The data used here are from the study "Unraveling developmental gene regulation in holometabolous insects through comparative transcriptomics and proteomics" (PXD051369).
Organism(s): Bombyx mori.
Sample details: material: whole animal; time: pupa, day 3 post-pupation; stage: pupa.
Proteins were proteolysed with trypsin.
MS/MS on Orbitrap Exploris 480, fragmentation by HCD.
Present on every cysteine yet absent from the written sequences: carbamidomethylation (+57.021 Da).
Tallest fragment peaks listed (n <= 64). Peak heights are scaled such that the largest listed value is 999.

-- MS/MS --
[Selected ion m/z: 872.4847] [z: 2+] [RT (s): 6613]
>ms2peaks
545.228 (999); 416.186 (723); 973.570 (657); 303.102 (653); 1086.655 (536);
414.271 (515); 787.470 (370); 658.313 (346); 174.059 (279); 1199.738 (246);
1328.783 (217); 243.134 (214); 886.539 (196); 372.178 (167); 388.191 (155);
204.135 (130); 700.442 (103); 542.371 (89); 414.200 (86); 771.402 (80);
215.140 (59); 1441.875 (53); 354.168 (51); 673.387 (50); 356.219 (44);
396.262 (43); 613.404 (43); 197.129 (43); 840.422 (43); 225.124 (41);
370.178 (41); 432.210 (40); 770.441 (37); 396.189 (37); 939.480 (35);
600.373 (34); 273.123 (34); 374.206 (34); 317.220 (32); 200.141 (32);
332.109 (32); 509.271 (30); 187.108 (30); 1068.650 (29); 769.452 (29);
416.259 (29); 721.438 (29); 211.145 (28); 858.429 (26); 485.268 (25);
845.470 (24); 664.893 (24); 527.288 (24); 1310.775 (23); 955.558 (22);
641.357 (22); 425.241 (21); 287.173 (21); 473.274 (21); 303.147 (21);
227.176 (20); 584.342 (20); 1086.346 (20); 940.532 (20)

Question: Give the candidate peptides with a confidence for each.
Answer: (ac)-MEIEILSVSSAKPLGK, 99%

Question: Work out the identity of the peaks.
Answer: 174.059 = b_1; 187.108 = y_2-NH3; 200.141 = internal-AK; 204.135 = y_2; 211.145 = internal-PL; 215.140 = internal-EI-CO; 225.124 = internal-EI-H2O; 227.176 = internal-IL; 243.134 = internal-EI; 287.173 = internal-SAK; 303.102 = b_2; 317.220 = y_3; 354.168 = internal-EIE-H2O; 356.219 = internal-IEI; 372.178 = internal-EIE; 374.206 = internal-SSAK; 388.191 = a_3; 396.262 = y_4-H2O; 414.271 = y_4; 416.186 = b_3; 542.371 = y_5; 545.228 = b_4; 600.373 = y_12 2+; 613.404 = y_6; 658.313 = b_5; 664.893 = y_13 2+; 700.442 = y_7; 721.438 = y_14 2+; 769.452 = y_8-H2O; 770.441 = y_8-NH3; 771.402 = b_6; 787.470 = y_8; 840.422 = b_7-H2O; 858.429 = b_7; 886.539 = y_9; 939.480 = b_8-H2O; 955.558 = y_10-H2O; 973.570 = y_10; 1068.650 = y_11-H2O; 1086.655 = y_11; 1199.738 = y_12; 1310.775 = y_13-H2O; 1328.783 = y_13; 1441.875 = y_14

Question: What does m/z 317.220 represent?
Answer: mz=317.220; ion=y_3; description=the last 3 residues (LGK), charge 1+

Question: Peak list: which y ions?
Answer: y2, y3, y4, y5, y6, y7, y8, y9, y10, y11, y12, y13 and y14.